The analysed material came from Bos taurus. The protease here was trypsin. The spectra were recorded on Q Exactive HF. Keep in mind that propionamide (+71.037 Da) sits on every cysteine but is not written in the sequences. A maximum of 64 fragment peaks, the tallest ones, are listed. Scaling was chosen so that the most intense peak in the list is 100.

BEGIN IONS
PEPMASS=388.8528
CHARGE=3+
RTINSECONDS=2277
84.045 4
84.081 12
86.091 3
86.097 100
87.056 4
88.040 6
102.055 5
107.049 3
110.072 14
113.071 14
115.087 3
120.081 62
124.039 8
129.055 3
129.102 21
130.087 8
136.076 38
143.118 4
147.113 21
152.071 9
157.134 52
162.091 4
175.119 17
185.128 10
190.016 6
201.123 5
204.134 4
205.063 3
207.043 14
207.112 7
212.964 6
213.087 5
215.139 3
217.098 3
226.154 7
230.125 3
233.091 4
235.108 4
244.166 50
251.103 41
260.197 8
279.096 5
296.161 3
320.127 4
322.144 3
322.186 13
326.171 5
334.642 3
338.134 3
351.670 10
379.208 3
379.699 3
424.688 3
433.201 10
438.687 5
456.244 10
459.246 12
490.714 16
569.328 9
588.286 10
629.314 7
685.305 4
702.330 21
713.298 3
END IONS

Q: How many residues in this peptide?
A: 9 residues.

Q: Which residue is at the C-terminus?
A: Arginine, i.e. R.

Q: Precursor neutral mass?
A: 1163.537 Da. Working: subtract the proton mass 1.00728 from the m/z, then multiply by 3.

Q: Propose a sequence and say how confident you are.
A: ALDYNEHFR [high]

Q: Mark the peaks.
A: imm E-H2O at 84.045 | imm L/I at 86.097 | imm N at 87.056 | imm D at 88.040 | imm E at 102.055 | imm H at 110.072 | imm F at 120.081 | imm Y at 136.076 | a2 at 157.134 | y1 at 175.119 | b2 at 185.128 | y3(2+) at 230.125 | int DY-CO at 251.103 | int DY at 279.096 | y2 at 322.186 | y5(2+) at 351.670 | y6-NH3(2+) at 424.688 | y6(2+) at 433.201 | y3 at 459.246 | y7(2+) at 490.714 | y4 at 588.286 | y5-NH3 at 685.305 | y5 at 702.330

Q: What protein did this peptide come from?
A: Hypoxanthine phosphoribosyltransferase (LOC510369, G3N0T0), residues 202 to 210.

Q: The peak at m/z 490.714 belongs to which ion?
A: mz=490.714; ion=y7(2+); description=the last 7 residues (DYNEHFR), charge 2+

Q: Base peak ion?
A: The signal at m/z 86.097 is annotated imm L/I: the immonium ion of leucine or isoleucine.